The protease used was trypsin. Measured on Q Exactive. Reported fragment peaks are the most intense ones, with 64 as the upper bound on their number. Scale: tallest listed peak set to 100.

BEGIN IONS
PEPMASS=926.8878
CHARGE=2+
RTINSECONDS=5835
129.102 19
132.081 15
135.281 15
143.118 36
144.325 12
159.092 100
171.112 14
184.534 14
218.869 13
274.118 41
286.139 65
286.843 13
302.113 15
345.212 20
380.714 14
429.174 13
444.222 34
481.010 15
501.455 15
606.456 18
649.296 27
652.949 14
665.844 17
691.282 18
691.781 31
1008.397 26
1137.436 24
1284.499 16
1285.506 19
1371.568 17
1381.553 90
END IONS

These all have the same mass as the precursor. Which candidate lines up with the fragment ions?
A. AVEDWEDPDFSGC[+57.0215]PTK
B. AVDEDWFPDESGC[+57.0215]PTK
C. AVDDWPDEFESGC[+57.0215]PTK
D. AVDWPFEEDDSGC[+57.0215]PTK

Candidate D: AVDWPFEEDDSGC[+57.0215]PTK. The matched b and y ions number 3 for A, 4 for B, 4 for C and 9 for D.

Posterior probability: 0.99
Peak assignments: 129.102 y1-18, 143.118 a2, 159.092 imm. W, 171.112 b2, 274.118 int DW-28, 286.139 b3, 302.113 int DW, 345.212 y3, 649.296 y6, 691.282 y12^2+, 691.781 y12^2+ isotope, 1008.397 y9, 1137.436 y10, 1284.499 y11, 1285.506 y11 isotope, 1381.553 y12